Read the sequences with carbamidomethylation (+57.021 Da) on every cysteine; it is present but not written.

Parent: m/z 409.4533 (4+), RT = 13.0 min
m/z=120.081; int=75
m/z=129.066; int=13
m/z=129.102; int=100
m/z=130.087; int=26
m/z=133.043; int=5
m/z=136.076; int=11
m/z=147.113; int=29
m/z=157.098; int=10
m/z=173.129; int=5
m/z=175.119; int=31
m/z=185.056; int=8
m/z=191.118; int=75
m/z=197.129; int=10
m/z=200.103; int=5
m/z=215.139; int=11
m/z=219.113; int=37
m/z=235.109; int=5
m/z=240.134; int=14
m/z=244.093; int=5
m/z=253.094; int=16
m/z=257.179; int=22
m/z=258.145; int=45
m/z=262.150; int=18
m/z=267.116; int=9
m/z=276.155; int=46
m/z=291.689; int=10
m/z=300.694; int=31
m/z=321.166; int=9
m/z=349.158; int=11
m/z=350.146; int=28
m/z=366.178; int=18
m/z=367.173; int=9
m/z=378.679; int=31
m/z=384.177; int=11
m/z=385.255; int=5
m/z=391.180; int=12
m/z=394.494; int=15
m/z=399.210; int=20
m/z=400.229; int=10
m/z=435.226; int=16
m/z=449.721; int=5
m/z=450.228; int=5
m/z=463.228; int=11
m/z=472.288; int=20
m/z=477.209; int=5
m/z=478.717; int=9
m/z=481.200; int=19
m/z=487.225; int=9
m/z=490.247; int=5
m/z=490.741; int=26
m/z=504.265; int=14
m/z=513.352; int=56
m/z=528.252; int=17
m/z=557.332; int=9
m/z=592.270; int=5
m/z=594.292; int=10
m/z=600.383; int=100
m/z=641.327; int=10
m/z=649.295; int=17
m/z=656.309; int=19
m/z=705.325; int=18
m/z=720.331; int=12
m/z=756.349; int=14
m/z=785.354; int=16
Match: QTHLEGALEQEHSR (confidence 0.99)
PTMs: none | Chemical formula: C67H107N23O25 | Calculated monoisotopic mass: 1633.7808 Da | Matched intensity: 18% | Bond coverage: 8 of 13 | From protein: Multimerin-1 (MMRN1, Q13201) | Precursor neutral mass: 1633.784 Da | Order not shown by the fragments: Q1-H3, L4-A7
Identified fragments:
m/z 175.119: y1
m/z 262.150: y2
m/z 349.158: b3-H2O
m/z 350.146: b3-NH3
m/z 367.173: b3
m/z 384.177: y6-H2O 2+
m/z 399.210: y3
m/z 449.721: y7 2+
m/z 463.228: b4-NH3
m/z 490.247: b9 2+
m/z 528.252: y4
m/z 592.270: b5-NH3
m/z 649.295: b6-NH3
m/z 656.309: y5
m/z 720.331: b7-NH3
m/z 785.354: y6

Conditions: The specimen is from Homo sapiens. Experimental condition: material: aortic valve leaflet; extract: 4 M guanidine hydrochloride extract (core matrisome), deglycosylated. Cleaved with trypsin. The peptide ions were fragmented by HCD; the mass spectrometer was Q Exactive HF.